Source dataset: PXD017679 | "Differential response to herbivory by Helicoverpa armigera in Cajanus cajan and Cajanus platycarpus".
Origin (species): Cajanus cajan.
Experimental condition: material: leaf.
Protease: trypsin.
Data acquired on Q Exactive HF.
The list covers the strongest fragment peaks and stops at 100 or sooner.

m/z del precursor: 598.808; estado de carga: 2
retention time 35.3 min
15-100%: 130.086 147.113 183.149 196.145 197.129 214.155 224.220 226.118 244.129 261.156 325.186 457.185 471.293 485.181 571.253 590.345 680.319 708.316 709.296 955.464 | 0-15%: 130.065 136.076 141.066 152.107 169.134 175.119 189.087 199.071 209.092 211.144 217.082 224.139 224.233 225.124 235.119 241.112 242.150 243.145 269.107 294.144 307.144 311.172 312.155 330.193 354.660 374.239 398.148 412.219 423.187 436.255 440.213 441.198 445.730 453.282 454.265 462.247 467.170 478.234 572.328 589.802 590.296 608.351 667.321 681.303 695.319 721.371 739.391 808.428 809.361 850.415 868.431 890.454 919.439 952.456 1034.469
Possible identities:
1. QLSEMHPINK, almost certain
PTMs: none; Monoisotopic mass: 1195.6019 Da; Explained intensity: 67%; Bonds covered: 8 of 9; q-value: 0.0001
What each peak is:
y1: 147.113
y2: 261.156
y3: 374.239
y4: 471.293
y5: 608.351
y6: 739.391
y7: 868.431
y8: 955.464
y8²⁺: 478.234
b2: 242.150
y1-NH3: 130.086
y2-H2O: 243.145
y2-NH3: 244.129
y4-H2O: 453.282
y4-NH3: 454.265
y7-H2O: 850.415
b2-H2O: 224.139
b2-NH3: 225.124
b3-H2O: 311.172
b3-NH3: 312.155
b4-H2O: 440.213
b4-NH3: 441.198
b5-H2O: 571.253
b6-H2O: 708.316
b6-NH3: 709.296
b6-H2O²⁺: 354.660
b8-NH3: 919.439
a2: 214.155
parent-H2O²⁺: 589.802
parent-NH3²⁺: 590.296
internal PI-CO: 183.149
internal SE-CO: 189.087
internal SE-H2O: 199.071
internal PI: 211.144
internal SE: 217.082
internal HP: 235.119
internal MH-CO: 241.112
internal MH: 269.107
internal PIN: 325.186
internal EMH: 398.148
internal HPIN: 462.247
internal SEMH: 485.181